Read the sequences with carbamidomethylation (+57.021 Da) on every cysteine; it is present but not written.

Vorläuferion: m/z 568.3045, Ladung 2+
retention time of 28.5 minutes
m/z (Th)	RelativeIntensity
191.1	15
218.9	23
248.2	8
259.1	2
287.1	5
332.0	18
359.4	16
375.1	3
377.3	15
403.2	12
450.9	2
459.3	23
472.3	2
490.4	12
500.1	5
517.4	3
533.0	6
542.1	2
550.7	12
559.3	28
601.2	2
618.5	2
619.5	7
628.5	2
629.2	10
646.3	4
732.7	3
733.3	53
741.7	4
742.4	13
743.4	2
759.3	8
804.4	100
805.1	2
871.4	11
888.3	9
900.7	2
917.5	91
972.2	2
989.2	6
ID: AFLANEIETK (confidence 99%)
Modifications: none; Explained intensity: 88%; Taxon: Anaerotignum neopropionicum; Neutral mass: 1134.594 Da
Peak annotations:
y7 804.4
y8 917.5
y6 733.3
prec-H2O++ 559.3
y8++ 459.3
b2 218.9
b3 332.0
y3 377.3
a2 191.1
b7-NH3 742.4
y4 490.4
b4 403.2
b8-NH3 871.4
b6-NH3 629.2
b8 888.3
y2 248.2
b7 759.3
y5 619.5
y9++ 533.0
b5-NH3 500.1
b6 646.3
a4 375.1
b5 517.4
b7-NH3 isotope 743.4
y5-H2O 601.2

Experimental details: Organisms in this study: Acetobacterium wieringae and Anaerotignum neopropionicum DSM 3847. Proteins were digested with trypsin. Precursors were fragmented using CID; instrument: LTQ Orbitrap. Fragment masses are of low resolution, good to about 0.5 m/z.